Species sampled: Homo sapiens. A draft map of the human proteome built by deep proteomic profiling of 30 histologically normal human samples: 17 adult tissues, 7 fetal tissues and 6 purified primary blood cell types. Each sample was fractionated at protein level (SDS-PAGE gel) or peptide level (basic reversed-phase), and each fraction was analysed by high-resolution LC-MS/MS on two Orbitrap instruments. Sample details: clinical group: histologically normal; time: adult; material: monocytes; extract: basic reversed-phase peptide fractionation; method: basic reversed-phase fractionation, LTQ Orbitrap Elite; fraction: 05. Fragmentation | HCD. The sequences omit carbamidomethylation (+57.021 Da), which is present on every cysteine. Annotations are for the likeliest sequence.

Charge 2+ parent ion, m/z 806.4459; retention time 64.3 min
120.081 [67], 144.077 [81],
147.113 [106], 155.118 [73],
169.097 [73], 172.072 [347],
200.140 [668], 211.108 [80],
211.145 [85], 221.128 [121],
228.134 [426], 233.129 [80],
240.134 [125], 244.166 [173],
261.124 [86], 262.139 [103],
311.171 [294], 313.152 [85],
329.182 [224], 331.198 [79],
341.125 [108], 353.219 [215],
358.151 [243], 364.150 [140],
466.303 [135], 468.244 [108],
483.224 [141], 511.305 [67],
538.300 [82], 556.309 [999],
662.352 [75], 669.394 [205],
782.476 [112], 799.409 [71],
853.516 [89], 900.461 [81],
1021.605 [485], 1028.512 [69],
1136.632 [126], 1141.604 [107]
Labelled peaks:
mz,ion
120.081,F immonium
147.113,y1
169.097,internal PA
200.140,a2
211.108,b2-NH3
211.145,internal LP
228.134,b2
240.134,internal PAA
244.166,y2
311.171,b3-H2O
313.152,internal PGAS
329.182,b3
331.198,y3
353.219,internal PAAL
364.150,internal TFD
466.303,internal PAALL
511.305,y11²⁺
538.300,y6-H2O
556.309,y6
669.394,y7
782.476,y8
853.516,y9
1021.605,y11
1136.632,y12
Ranking:
- NLTFDPAALLPGASPK (0.90)
Mods: none; Chemical formula: C74H118N18O22; Error: +6.5 ppm; Explained intensity: 73%; Cleavages seen: 11 of 15; From protein: CapZ-interacting protein (RCSD1, Q6JBY9); Organism: Homo sapiens; Residues the ladder does not order: N1-L2, P6-A7, P11-A13